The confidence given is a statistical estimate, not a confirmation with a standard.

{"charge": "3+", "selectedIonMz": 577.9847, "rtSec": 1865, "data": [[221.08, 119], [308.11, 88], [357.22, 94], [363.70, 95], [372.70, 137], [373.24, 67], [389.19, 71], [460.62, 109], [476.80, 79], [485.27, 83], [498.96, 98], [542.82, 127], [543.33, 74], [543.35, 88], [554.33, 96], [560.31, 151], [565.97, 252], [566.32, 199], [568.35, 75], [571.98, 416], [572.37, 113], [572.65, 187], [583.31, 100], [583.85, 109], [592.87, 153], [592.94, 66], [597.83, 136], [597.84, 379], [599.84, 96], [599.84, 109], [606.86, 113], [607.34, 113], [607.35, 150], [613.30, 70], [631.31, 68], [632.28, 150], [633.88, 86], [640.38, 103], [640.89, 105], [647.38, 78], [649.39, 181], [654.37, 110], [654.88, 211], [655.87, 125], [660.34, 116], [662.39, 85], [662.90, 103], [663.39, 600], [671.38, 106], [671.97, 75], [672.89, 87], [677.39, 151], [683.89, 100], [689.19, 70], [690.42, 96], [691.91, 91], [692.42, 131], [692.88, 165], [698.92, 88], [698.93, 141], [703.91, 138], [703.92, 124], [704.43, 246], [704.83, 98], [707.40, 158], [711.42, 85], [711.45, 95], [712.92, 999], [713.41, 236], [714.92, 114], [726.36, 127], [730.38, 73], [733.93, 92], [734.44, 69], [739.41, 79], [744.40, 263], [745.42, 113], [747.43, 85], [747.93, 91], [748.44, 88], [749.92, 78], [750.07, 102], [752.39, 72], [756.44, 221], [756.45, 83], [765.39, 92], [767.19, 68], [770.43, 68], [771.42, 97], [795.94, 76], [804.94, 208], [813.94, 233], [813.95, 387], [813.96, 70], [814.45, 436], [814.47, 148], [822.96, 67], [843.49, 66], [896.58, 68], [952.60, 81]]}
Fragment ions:
712.92 → b12++
663.39 → b11++
814.45 → b14++ isotope
571.98 → prec-H2O+++
813.95 → b14++
597.84 → b10-H2O++
744.40 → b6
756.44 → b13++
654.88 → b11-NH3++
804.94 → b14-H2O++
703.91 → b12-H2O++
372.70 → b6++
542.82 → b9++
221.08 → y2
745.42 → y13++
654.37 → b11-H2O++
671.38 → y12-NH3++
363.70 → b6-H2O++
747.93 → b13-NH3++
308.11 → y3
747.43 → b13-H2O++
389.19 → int(MKE)
613.30 → b5-H2O
631.31 → b5
Call: EIMKELIARQIVSDS
Chance of being right: 99%
Other possibilities: n/a
Molecular formula: C74H130N20O25S
Theoretical neutral mass: 1730.9237 Da
Error: +5.0 ppm
Taxon: Mus musculus
Neutral mass: 1730.932 Da
Residues whose order the peaks leave open: E1-I2, M3-E5, I7-R9, Q10-I11

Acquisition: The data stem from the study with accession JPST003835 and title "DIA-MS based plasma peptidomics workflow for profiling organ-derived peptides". Source species: Mus musculus. Sample details: material: liver; extract: endogenous peptide extract. Undigested sample; no protease applied. The data come from timsTOF HT.